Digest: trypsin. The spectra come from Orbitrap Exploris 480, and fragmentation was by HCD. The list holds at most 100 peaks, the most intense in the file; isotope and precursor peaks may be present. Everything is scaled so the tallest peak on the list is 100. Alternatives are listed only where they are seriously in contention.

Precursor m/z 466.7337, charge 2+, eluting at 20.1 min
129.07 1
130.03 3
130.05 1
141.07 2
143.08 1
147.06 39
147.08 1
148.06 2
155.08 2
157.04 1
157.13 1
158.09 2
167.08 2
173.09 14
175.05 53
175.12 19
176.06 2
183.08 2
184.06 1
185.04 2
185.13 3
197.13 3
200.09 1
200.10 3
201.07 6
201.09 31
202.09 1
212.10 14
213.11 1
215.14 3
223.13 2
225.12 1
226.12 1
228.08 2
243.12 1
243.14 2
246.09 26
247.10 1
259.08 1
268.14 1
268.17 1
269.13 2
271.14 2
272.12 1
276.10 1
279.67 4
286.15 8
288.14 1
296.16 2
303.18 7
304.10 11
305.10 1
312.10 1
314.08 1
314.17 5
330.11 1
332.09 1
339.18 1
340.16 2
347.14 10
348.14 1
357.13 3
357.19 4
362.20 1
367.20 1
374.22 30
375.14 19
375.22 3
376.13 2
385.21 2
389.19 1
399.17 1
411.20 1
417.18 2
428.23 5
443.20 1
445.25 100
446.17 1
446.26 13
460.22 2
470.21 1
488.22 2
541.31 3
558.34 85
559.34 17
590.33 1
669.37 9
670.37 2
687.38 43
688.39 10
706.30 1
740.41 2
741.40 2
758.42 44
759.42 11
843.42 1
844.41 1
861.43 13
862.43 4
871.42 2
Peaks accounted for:
175.12	y1
303.18	y2
374.22	y3
445.25	y4
223.13	y4^2
558.34	y5
279.67	y5^2
687.38	y6
758.42	y7
861.43	y8
175.05	b2
246.09	b3
375.14	b4
488.22	b5
158.09	y1-NH3
286.15	y2-NH3
357.19	y3-NH3
428.23	y4-NH3
541.31	y5-NH3
669.37	y6-H2O
740.41	y7-H2O
741.40	y7-NH3
843.42	y8-H2O
844.41	y8-NH3
157.04	b2-H2O
228.08	b3-H2O
357.13	b4-H2O
470.21	b5-H2O
147.06	a2
347.14	a4
460.22	a5
143.08	internal-AA
157.13	internal-IA-CO
173.09	internal-AE-CO
183.08	internal-AE-H2O
185.13	internal-IA
200.10	internal-AQ
201.09	internal-AE
215.14	internal-EI-CO
225.12	internal-EI-H2O
243.14	internal-EI
271.14	internal-AAQ
296.16	internal-AEI-H2O
304.10	internal-CAE
314.17	internal-AEI
385.21	internal-AEIA
417.18	internal-CAEI
148.06	a2 isotope
176.06	b2 isotope
202.09	internal-AE isotope
247.10	b3 isotope
305.10	internal-CAE isotope
348.14	a4 isotope
375.22	y3 isotope
446.26	y4 isotope
559.34	y5 isotope
670.37	y6-H2O isotope
688.39	y6 isotope
759.42	y7 isotope
862.43	y8 isotope
Plausible peptides:
#1 ACAEIAAQR	99%
Monoisotopic mass: 931.4546 Da
Error: -1.8 ppm
Share of listed intensity explained: 91%
Backbone bonds with an ion: 8 of 8
Neutral mass: 931.453 Da